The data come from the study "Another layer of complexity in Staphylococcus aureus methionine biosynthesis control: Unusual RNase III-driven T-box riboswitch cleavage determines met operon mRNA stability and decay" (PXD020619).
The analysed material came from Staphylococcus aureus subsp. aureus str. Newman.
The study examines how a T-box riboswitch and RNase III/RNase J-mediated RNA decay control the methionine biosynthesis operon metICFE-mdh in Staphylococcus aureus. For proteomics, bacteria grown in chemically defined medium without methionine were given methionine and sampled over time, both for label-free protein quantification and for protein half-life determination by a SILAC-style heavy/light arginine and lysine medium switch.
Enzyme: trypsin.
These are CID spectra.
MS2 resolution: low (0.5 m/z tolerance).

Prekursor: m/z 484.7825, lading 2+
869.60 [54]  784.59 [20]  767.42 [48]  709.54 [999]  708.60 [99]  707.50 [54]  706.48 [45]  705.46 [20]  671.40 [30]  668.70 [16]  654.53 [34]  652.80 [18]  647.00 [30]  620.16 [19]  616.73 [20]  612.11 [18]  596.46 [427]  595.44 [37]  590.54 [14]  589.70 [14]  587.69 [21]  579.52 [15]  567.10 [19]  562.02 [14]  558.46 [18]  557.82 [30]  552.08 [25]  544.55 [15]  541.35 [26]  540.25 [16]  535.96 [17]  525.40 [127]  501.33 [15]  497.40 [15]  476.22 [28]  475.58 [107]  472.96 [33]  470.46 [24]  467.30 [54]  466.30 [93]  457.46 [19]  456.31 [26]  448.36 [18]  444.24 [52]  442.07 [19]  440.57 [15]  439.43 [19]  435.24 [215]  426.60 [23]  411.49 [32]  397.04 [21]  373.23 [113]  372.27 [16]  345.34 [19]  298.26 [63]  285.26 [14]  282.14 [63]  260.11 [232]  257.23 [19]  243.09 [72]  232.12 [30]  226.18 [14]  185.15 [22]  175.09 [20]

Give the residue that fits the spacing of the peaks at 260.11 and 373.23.
The two peaks differ by 113.12; this matches leucine or isoleucine (L/I), residue mass 113.08.

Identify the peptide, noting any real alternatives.
- VC(cam)LANLLR(+10) | 99%

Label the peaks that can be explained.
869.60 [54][y7]  784.59 [20][?]  767.42 [48][b7-NH3]  709.54 [999][y6]  708.60 [99][?]  707.50 [54][?]  706.48 [45][?]  705.46 [20][?]  671.40 [30][b6]  668.70 [16][?]  654.53 [34][?]  652.80 [18][?]  647.00 [30][?]  620.16 [19][?]  616.73 [20][?]  612.11 [18][?]  596.46 [427][y5]  595.44 [37][?]  590.54 [14][?]  589.70 [14][?]  587.69 [21][?]  579.52 [15][?]  567.10 [19][?]  562.02 [14][?]  558.46 [18][?]  557.82 [30][?]  552.08 [25][?]  544.55 [15][?]  541.35 [26][b5-NH3]  540.25 [16][?]  535.96 [17][?]  525.40 [127][y4]  501.33 [15][?]  497.40 [15][?]  476.22 [28][?]  475.58 [107][parent-H2O^2+]  472.96 [33][?]  470.46 [24][?]  467.30 [54][?]  466.30 [93][?]  457.46 [19][?]  456.31 [26][?]  448.36 [18][?]  444.24 [52][b4]  442.07 [19][?]  440.57 [15][?]  439.43 [19][?]  435.24 [215][y7^2+]  426.60 [23][?]  411.49 [32][y3]  397.04 [21][?]  373.23 [113][b3]  372.27 [16][?]  345.34 [19][?]  298.26 [63][y2]  285.26 [14][?]  282.14 [63][?]  260.11 [232][b2]  257.23 [19][?]  243.09 [72][?]  232.12 [30][a2]  226.18 [14][?]  185.15 [22][y1]  175.09 [20][?]

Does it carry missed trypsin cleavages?
None.

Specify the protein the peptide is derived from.
Fructose-1,6-bisphosphatase class 3 (fbp, A6QK04), residues 247 to 254.